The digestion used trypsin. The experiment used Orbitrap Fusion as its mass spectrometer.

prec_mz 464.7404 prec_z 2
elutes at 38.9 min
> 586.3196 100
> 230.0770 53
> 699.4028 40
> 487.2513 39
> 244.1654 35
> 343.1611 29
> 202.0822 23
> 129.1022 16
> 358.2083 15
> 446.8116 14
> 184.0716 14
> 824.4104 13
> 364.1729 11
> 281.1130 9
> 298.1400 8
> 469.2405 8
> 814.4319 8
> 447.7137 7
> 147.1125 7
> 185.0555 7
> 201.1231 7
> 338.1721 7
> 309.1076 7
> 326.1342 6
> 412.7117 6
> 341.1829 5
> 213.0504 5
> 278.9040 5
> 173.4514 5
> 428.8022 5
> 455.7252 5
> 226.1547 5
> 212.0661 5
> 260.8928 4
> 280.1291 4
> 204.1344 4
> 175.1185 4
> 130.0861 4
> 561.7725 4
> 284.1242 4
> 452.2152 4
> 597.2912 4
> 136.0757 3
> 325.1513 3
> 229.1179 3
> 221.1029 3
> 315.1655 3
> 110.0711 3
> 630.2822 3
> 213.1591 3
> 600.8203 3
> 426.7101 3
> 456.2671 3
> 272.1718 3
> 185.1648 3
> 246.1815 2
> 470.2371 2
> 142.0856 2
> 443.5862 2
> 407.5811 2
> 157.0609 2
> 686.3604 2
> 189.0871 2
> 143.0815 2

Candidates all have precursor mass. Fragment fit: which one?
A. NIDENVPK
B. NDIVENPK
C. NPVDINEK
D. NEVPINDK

The peptide is NDIVENPK (B). Count of matched b and y ions: 5 for A, 9 for B, 2 for C and 4 for D.

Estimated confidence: secure, 99%
Matched peaks: y1 at 147.1125, y2 at 244.1654, y3 at 358.2083, y4 at 487.2513, y5 at 586.3196, y6 at 699.4028, y7 at 814.4319, b2 at 230.0770, b3 at 343.1611, y1-H2O at 129.1022, y1-NH3 at 130.0861, y2-H2O at 226.1547, y3-NH3 at 341.1829, y4-H2O at 469.2405, b2-H2O at 212.0661, b2-NH3 at 213.0504, b3-H2O at 325.1513, b3-NH3 at 326.1342, a2 at 202.0822, a3 at 315.1655, IV-CO internal at 185.1648, DI-CO internal at 201.1231, IV internal at 213.1591, DI internal at 229.1179